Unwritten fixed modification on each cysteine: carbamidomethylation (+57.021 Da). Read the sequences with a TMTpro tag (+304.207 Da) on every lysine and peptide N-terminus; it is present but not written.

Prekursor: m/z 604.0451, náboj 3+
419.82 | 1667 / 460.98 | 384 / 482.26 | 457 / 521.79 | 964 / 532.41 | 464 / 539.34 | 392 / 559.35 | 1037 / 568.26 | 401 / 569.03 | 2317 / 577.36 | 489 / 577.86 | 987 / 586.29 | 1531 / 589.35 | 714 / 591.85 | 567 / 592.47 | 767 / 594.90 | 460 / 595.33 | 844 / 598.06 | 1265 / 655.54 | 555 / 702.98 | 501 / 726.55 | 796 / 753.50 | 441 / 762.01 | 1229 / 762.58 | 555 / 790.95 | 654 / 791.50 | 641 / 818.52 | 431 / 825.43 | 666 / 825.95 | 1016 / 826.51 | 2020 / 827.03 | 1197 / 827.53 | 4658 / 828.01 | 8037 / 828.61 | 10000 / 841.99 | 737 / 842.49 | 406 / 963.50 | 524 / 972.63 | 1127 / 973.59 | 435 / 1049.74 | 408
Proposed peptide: TKPQFVAAALR
Posterior probability: 90%
Other candidates: none
Modifications: only the fixed ones
Formula: C71[13C]14H142N18[15N]4O20
Calculated mass: 1809.1122 Da
Precursor mass error: +0.7 ppm
Matched intensity: 16%
Cleavages seen: 7 of 10
Species: Streptomyces formicae
Order not shown by the fragments: P3-Q4, F5-V6
Matched peaks: 972.63 = y9, 702.98 = y10++, 419.82 = b2++, 532.41 = b4++, 655.54 = b6++, 726.55 = b8++, 762.01 = b9++, 818.52 = b10++, 598.06 = p-H2O+++, 973.59 = y9 isotope

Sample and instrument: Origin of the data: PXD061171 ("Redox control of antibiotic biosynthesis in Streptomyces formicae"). The sample under study is from Streptomyces formicae. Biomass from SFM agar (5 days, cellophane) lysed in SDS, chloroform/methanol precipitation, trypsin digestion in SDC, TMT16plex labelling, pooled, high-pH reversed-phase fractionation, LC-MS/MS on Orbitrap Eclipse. The sample: material: whole-cell biomass; medium: SFM agar; time: 5 days growth. Digestion protease: trypsin. Acquisition details: instrument Orbitrap Eclipse, fragmentation CID. MS2 resolution: low (0.5 m/z tolerance).